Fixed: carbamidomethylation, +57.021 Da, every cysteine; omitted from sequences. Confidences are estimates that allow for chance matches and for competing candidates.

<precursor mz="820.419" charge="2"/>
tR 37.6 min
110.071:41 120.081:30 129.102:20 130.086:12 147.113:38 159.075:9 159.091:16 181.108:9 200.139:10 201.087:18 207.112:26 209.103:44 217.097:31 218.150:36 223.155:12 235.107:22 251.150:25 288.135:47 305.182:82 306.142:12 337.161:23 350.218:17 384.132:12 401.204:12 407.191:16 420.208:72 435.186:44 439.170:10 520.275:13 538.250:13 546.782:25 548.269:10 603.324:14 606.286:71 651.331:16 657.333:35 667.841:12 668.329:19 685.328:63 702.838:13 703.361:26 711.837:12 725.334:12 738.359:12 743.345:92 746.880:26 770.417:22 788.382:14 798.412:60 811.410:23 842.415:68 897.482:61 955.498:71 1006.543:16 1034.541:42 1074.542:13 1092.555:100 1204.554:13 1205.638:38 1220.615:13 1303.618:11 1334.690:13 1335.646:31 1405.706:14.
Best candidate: FSAELHLVHWN(deam)SAK
Match confidence: firm
Other candidates: none found
PTMs: deamidation on N11
Explained intensity: 91%
Bonds covered: 13 of 13
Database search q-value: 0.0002
Peak identities: {"Imm-H": 110.07, "Imm-F": 120.08, "y(1)-H2O": 129.10, "y(1)-NH3": 130.09, "y(1)": 147.11, "internal SA": 159.08, "Imm-W": 159.09, "y(2)-H2O": 200.14, "internal AE": 201.09, "a(2)": 207.11, "b(2)-H2O": 217.10, "y(2)": 218.15, "internal LH-CO": 223.16, "b(2)": 235.11, "internal LH": 251.15, "b(3)-H2O": 288.14, "y(3)": 305.18, "b(3)": 306.14, "internal HLV": 350.22, "internal SAEL": 401.20, "a(4)": 407.19, "y(4)": 420.21, "b(4)": 435.19, "internal HWN(deam)": 439.17, "a(5)": 520.28, "y(9)²⁺": 546.78, "b(5)": 548.27, "y(10)²⁺": 603.32, "y(5)": 606.29, "a(6)": 657.33, "y(11)²⁺": 667.84, "b(11)²⁺": 668.33, "b(6)": 685.33, "b(12)-H2O²⁺": 702.84, "y(12)²⁺": 703.36, "b(12)²⁺": 711.84, "y(6)-H2O": 725.33, "b(13)-H2O²⁺": 738.36, "y(6)": 743.35, "y(13)²⁺": 746.88, "a(7)": 770.42, "b(7)": 798.41, "prec-H2O²⁺": 811.41, "y(7)": 842.42, "b(8)": 897.48, "y(8)": 955.50, "a(9)": 1006.54, "b(9)": 1034.54, "y(9)-H2O": 1074.54, "y(9)": 1092.56, "y(10)": 1205.64, "b(10)": 1220.62, "y(11)": 1334.69, "b(11)": 1335.65}

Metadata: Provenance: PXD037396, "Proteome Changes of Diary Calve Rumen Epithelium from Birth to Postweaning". Taxon: Bos taurus. The sample: strain: Holstein; material: rumen epithelium. The protein sample was treated with trypsin for digestion. Tandem mass spectra were obtained on Q Exactive HF by means of HCD fragmentation.